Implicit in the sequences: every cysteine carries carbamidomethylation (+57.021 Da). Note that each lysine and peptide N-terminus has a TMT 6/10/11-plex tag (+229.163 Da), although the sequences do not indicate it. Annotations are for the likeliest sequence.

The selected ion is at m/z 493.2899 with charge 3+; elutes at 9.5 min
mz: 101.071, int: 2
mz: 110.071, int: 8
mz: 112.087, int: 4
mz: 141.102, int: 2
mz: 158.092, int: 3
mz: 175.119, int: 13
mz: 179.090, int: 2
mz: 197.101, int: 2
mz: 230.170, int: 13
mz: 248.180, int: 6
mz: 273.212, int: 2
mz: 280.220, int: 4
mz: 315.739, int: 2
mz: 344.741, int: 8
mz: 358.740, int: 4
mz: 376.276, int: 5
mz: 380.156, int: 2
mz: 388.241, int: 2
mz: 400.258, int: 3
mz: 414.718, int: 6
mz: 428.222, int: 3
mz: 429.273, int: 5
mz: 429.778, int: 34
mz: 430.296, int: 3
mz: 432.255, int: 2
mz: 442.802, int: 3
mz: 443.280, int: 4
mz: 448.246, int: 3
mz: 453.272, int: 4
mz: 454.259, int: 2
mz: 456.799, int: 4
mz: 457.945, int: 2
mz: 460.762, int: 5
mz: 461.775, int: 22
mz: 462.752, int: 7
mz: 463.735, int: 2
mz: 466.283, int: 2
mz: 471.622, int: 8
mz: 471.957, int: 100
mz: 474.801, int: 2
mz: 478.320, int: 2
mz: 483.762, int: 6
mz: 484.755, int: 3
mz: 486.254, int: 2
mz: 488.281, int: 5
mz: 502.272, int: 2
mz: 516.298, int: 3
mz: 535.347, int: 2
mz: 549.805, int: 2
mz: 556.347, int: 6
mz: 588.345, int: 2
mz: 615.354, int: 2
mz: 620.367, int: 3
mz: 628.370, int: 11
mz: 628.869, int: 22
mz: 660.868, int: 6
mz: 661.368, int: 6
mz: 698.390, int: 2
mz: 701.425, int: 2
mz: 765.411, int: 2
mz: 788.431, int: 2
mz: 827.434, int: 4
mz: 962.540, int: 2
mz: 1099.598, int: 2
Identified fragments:
- 175.119: y1 +R
- 502.272: y4 +AQQ
- 615.354: y5 +I
- 358.740: b2²⁺ +KE
- 432.255: b3²⁺ +M[+15.9949]
- 588.345: b6²⁺ +IAQ
- 158.092: y1-NH3
- 698.390: y6-CH4SO
- 827.434: y7-CH4SO
- 471.957: precursor-CH4SO³⁺
- 101.071: immonium Q
- 112.087: immonium R-NH3
- 230.170: whole tag
Top candidate: KEM[+15.9949]IAQQR - probable, 90%
Molecular formula: C57[13C]8H114N16[15N]2O18S
Calculated mass: 1476.8488 Da
Mass error: -0.6 ppm
Bonds covered: 5 of 7
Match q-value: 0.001
Taxon: Gallus gallus
Precursor neutral mass: 1476.848 Da

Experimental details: Species: Gallus gallus. Experimental condition: strain: specific-pathogen-free chicken; material: bursa of Fabricius; fraction: 8. The sample was digested using trypsin. How were the spectra acquired? On Q Exactive Plus, using HCD.